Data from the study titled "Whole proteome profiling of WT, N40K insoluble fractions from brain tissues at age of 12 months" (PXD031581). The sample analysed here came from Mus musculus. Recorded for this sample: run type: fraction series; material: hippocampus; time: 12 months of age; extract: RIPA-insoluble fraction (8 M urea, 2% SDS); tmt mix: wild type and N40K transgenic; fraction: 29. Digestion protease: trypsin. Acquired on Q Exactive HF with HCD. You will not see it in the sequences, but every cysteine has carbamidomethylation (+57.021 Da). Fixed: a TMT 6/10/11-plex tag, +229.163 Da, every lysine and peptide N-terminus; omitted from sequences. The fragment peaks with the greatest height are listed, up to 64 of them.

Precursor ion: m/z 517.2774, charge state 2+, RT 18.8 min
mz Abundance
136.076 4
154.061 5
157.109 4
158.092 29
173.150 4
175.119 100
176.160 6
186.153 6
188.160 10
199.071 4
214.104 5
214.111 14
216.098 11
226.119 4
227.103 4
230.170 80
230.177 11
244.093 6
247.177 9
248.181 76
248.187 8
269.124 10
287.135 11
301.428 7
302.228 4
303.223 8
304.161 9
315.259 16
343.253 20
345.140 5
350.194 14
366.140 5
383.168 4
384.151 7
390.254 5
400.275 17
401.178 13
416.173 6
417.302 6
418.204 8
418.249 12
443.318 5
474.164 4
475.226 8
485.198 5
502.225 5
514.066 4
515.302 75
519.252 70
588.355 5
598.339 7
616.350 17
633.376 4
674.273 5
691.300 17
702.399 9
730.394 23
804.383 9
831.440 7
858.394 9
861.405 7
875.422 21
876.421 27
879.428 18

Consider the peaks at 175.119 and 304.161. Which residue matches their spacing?
The peaks are 129.042 apart, matching glutamate (E) with residue mass 129.043.

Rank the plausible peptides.
- LGDTNER: 0.99

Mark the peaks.
157.109	y1-H2O
158.092	y1-NH3
175.119	y1
216.098	internal-TN
230.170	tag ion
244.093	internal-NE
287.135	y2-NH3
304.161	y2
315.259	a1
343.253	b1
345.140	internal-TNE
400.275	b2
401.178	y3-NH3
418.204	y3
502.225	y4-NH3
515.302	b3
519.252	y4
588.355	a4
598.339	b4-H2O
616.350	b4
674.273	y6-NH3
691.300	y6
702.399	a5
730.394	b5

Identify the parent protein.
Large ribosomal subunit protein bL17m (Mrpl17, Q9D8P4), residues 65 to 71.